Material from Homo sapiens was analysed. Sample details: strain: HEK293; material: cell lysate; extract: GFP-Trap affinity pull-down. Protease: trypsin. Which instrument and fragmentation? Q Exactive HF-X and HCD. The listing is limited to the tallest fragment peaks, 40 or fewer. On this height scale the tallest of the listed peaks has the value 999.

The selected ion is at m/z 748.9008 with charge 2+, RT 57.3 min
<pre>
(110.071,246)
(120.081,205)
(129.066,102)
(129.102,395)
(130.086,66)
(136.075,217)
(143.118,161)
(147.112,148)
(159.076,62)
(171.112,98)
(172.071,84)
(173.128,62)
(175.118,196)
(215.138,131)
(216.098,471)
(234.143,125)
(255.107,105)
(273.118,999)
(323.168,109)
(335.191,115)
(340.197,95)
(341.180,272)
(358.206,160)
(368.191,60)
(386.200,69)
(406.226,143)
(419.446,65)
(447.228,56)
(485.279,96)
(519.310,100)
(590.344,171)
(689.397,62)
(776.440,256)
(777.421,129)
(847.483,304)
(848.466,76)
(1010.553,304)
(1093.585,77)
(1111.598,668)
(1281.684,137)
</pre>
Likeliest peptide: TNGITYASVALATSK
Confidence in the match: 99%
Could also be: none close
Mods: none | Monoisotopic mass: 1495.7882 Da | Precursor mass error: -0.8 ppm | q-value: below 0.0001 | Precursor neutral mass: 1495.787 Da | Stretches of unproven order: T1-N2, S8-V9
Fragment assignments: 129.102 y1-18; 130.086 y1-17; 136.075 immonium Y; 143.118 internal GI-28; 147.112 y1; 159.076 internal AS; 171.112 internal GI; 172.071 internal NG; 215.138 internal IT; 216.098 b2; 234.143 y2; 255.107 b3-18; 273.118 b3; 335.191 y3; 358.206 a4; 368.191 b4-18; 386.200 b4; 406.226 y4; 519.310 y5; 590.344 y6; 776.440 y8; 847.483 y9; 1010.553 y10; 1093.585 y11-18; 1111.598 y11; 1281.684 y13